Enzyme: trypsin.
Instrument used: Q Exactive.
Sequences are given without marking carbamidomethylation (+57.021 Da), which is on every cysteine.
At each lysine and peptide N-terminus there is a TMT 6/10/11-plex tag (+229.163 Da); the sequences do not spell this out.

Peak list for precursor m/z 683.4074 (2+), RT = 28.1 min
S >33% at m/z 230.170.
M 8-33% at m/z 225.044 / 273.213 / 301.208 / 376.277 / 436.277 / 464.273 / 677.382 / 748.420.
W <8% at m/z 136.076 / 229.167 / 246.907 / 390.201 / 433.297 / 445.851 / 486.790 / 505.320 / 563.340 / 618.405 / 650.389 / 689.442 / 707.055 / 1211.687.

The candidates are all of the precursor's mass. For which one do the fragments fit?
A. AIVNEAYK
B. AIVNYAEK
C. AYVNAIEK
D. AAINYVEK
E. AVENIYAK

C (AYVNAIEK).

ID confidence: high
Assigned peaks: y1 +K (376.277); y2 +E (505.320); y3 +I (618.405); y4 +A (689.442); b1 +A (301.208); b2 +Y (464.273); b3 +V (563.340); b4 +N (677.382); b5 +A (748.420); a1 (273.213); a2 (436.277); Imm-Y (136.076); cleaved tag (230.170)